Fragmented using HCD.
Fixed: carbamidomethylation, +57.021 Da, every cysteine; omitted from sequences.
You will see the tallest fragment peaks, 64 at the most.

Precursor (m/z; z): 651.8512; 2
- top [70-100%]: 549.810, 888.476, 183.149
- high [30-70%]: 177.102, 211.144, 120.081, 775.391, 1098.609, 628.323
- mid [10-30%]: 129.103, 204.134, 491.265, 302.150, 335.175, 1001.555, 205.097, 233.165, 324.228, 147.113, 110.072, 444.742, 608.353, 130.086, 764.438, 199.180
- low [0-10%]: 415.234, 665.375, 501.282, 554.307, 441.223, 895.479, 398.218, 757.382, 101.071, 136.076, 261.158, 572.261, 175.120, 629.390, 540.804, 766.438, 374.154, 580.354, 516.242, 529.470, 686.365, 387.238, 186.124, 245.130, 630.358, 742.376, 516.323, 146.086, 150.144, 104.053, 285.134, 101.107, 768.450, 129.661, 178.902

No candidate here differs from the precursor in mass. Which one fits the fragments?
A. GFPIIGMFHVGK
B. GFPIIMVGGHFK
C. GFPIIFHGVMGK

Choice C, GFPIIFHGVMGK.

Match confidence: fairly confident, 90%
Peak labels: 549.81: y(10)(2+), 888.48: y(8), 183.15: internal PI-CO, 177.10: a(2), 211.14: internal PI, 120.08: imm F, 775.39: y(7), 1098.61: y(10), 628.32: y(6), 129.10: y(1)-H2O, 204.13: y(2), 491.27: y(5), 302.15: b(3), 335.18: y(3), 1001.56: y(9), 205.10: b(2), 233.17: internal IF-CO, 324.23: internal PII, 147.11: y(1), 110.07: imm H, 444.74: y(8)(2+), 608.35: internal PIIFH, 130.09: y(1)-NH3, 415.23: b(4), 665.38: internal PIIFHG, 501.28: y(9)(2+), 441.22: internal FHGV, 398.22: internal IFH, 261.16: internal IF, 387.24: a(4), 186.12: y(2)-H2O, 245.13: internal FP, 104.05: imm M, 285.13: internal FH, 101.11: imm K